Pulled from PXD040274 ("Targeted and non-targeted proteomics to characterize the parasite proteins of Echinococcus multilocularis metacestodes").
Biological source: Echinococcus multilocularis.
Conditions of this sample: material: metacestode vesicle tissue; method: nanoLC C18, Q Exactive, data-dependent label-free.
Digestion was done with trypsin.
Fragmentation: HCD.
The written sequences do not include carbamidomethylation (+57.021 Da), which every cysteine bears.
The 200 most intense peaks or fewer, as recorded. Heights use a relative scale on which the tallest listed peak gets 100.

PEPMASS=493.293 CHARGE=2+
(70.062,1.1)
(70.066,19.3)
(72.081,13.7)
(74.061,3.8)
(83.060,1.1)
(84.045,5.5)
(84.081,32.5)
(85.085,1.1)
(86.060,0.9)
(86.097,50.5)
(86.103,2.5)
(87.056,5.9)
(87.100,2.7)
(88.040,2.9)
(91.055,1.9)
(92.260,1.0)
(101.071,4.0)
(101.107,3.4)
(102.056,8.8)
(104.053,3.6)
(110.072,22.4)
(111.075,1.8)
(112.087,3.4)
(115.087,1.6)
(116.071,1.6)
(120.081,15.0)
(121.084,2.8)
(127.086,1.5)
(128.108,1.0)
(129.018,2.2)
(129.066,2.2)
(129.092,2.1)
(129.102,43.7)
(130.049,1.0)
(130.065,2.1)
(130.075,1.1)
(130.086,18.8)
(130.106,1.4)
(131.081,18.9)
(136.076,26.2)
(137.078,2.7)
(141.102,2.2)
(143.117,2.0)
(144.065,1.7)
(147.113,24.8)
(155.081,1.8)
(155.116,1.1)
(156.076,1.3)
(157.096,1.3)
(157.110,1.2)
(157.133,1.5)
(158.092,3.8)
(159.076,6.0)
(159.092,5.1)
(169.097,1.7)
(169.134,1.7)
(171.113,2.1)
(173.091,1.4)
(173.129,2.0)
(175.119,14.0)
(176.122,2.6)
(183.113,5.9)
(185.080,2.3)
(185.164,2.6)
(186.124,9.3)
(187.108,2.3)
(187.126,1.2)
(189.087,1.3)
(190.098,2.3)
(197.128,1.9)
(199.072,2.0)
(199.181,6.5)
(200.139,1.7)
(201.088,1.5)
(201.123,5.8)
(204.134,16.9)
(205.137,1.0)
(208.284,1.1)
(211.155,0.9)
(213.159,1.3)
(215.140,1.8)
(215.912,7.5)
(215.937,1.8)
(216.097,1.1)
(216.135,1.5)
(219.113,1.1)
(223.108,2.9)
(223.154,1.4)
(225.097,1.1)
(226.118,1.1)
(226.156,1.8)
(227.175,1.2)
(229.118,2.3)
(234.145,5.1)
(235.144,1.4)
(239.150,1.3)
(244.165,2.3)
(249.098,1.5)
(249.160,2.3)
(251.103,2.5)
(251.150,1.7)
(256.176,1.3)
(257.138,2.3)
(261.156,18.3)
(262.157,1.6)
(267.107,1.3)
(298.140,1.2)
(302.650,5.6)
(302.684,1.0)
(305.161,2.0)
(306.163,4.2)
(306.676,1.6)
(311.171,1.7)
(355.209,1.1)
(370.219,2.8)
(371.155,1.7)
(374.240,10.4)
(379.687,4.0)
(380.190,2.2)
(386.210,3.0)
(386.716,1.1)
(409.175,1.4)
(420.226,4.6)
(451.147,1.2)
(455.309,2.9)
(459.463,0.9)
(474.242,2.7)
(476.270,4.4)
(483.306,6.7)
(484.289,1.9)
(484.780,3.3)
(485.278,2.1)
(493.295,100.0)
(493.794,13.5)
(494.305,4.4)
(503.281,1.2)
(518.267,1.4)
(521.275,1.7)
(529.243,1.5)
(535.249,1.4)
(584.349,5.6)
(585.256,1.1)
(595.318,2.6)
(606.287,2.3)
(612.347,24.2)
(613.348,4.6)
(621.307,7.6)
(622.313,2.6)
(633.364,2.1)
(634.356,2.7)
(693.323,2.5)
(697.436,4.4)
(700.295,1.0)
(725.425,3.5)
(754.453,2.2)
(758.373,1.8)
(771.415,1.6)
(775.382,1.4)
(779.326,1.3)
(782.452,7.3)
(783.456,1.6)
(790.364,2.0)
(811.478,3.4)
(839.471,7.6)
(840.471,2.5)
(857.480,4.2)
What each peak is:
| m/z | ion |
|---|---|
| 147.113 | y(1) +K |
| 204.134 | y(2) +G |
| 261.156 | y(3) +G |
| 374.240 | y(4) +L |
| 503.281 | y(5) +E |
| 256.176 | b(2) +RV |
| 370.219 | b(3) +N |
| 483.306 | b(4) +L |
| 612.347 | b(5) +E |
| 306.676 | b(5)²⁺ |
| 725.425 | b(6) +L |
| 782.452 | b(7) +G |
| 839.471 | b(8) +G |
| 129.102 | y(1)-H2O |
| 130.086 | y(1)-NH3 |
| 186.124 | y(2)-H2O |
| 187.108 | y(2)-NH3 |
| 239.150 | b(2)-NH3 |
| 595.318 | b(5)-NH3 |
| 455.309 | a(4) |
| 584.349 | a(5) |
| 697.436 | a(6) |
| 754.453 | a(7) |
| 811.478 | a(8) |
| 484.289 | p-H2O²⁺ |
| 484.780 | p-NH3²⁺ |
| 493.295 | p²⁺ |
| 72.081 | imm V |
| 84.045 | imm E-H2O |
| 84.081 | imm K-NH3 |
| 86.097 | imm L/I |
| 87.056 | imm N |
| 101.107 | imm K |
| 102.056 | imm E |
| 112.087 | imm R-NH3 |
| 85.085 | imm K-NH3+i |
| 87.100 | imm L/I+i |
| 187.126 | y(2)-H2O+i |
| 205.137 | y(2)+i |
| 262.157 | y(3)+i |
| 485.278 | p-NH3²⁺+i |
| 493.794 | p²⁺+i |
| 613.348 | b(5)+i |
| 783.456 | b(7)+i |
| 840.471 | b(8)+i |
Peptide call: RVNLELGGK
Assignment confidence: secure, 99%
Other contenders: nothing close
Elemental formula: C42H76N14O13
Calculated monoisotopic mass: 984.5716 Da
Share of listed intensity explained: 56%
Cleavages seen: 7 of 8
Organism: Echinococcus multilocularis
Neutral mass: 984.571 Da